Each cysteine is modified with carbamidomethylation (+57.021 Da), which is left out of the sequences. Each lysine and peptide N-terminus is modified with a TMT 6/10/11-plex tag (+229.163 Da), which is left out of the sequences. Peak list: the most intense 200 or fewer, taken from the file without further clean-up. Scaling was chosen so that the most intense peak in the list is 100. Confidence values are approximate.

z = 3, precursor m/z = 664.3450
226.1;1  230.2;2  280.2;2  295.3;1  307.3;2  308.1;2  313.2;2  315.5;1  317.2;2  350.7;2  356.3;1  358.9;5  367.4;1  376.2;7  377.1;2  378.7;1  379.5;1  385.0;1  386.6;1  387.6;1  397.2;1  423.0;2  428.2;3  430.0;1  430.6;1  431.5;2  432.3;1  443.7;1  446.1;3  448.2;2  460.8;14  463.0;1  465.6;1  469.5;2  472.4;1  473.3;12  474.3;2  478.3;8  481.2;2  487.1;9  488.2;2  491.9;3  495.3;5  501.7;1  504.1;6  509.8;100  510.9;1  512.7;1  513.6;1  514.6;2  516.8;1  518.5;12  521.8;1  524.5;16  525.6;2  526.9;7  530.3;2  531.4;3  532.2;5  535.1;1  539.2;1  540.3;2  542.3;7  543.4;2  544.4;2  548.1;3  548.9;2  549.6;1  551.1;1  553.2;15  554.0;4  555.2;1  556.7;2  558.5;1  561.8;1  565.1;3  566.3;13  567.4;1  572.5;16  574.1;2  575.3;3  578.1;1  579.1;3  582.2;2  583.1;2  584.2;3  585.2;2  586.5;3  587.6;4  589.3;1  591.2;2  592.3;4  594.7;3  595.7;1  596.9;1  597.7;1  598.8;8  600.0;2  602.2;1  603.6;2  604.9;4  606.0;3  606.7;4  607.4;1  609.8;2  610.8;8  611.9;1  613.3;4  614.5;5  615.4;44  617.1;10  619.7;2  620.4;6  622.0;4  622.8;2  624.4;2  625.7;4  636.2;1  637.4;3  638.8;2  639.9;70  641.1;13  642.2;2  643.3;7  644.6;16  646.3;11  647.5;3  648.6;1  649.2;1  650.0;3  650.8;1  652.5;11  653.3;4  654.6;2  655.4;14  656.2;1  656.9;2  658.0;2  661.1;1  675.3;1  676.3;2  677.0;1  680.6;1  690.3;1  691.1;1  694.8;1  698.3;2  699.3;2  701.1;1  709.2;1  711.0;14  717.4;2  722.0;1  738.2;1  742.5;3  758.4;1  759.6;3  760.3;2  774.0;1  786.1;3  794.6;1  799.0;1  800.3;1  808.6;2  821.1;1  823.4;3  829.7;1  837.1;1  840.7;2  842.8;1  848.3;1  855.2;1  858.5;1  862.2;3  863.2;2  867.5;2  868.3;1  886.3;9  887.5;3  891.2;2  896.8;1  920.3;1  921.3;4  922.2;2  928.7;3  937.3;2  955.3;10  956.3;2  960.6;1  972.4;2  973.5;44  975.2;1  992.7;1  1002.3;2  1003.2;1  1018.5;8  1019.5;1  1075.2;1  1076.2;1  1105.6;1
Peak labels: y1 = 376.2, y1 iso1 = 377.1, y7-98(2+) = 460.8, y2 = 473.3, y2 iso1 = 474.3, b7-18(2+) = 478.3, b7(2+) = 487.1, y7(2+) = 509.8, b3 = 532.2, y3-98 = 542.3, y3-98 iso1 = 543.4, y8(2+) = 553.2, y4-98 = 613.3, y9(2+) or y10-98(2+) = 617.1, y3 = 639.9, y3 iso1 = 641.1, b12-98(2+) = 711.0, y6-98 = 823.4, b6 = 886.3, y6 = 921.3, y6 iso1 = 922.2, b7-18 = 955.3, b7-18 iso1 = 956.3, b7 = 973.5, y7 = 1018.5, y7 iso1 = 1019.5
Possible peptides:
* SNTEPQSPPIAS(+79.97)PK, 99%
Modifications: phosphorylation on S12; Bond coverage: 7 of 13; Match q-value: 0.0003; Protein's organism: Homo sapiens; Precursor neutral mass: 1990.013 Da

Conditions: The sample was taken from Homo sapiens. Sample details: strain: HEK293T; material: cells; extract: phosphopeptide enrichment (Fe-NTA); fraction: 4. Digested with trypsin. Precursors were fragmented using CID; instrument: Orbitrap Fusion Lumos. The fragment scans are low resolution (about ±0.5 m/z).